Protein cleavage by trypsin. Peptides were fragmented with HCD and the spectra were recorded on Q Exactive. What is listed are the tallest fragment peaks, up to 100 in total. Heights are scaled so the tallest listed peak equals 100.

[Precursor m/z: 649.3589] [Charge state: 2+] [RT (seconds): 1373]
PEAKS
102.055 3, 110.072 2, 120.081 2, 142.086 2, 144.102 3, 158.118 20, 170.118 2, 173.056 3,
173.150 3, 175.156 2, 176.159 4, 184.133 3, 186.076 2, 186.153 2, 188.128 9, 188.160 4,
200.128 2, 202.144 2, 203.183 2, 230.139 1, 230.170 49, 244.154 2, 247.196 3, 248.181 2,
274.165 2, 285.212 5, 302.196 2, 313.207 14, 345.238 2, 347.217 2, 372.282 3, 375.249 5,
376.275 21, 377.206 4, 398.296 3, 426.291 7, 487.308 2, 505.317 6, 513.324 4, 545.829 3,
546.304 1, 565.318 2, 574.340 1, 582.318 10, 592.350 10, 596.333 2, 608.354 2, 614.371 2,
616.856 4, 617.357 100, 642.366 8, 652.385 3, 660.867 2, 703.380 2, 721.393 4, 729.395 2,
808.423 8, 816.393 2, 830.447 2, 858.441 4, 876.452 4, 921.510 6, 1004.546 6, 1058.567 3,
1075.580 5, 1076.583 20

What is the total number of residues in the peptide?
A total of 7 residues.

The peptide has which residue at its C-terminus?
Lysine, i.e. K.

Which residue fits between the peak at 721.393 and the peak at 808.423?
The residue mass of serine (S) is 87.032, which matches the gap of 87.030.

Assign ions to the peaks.
376.275 y1 | 505.317 y2 | 592.350 y3 | 721.393 y4 | 808.423 y5 | 921.510 y6 | 377.206 b1 | 487.308 y2-H2O | 574.340 y3-H2O | 703.380 y4-H2O | 426.291 b2-CH4SO | 513.324 b3-CH4SO | 642.366 b4-CH4SO | 729.395 b5-CH4SO | 858.441 b6-CH4SO | 617.357 p-CH4SO 2+ | 102.055 imm E | 230.170 whole tag

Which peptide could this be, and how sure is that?
[TMT6plex]-M[Oxidation]LSESEK[TMT6plex]
Confidence in the match: very high
Alternatives: none close

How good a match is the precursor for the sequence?
Theory gives m/z 649.3573; the error is then +2.4 ppm.

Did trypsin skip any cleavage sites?
The peptide contains none.

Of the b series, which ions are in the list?
b1.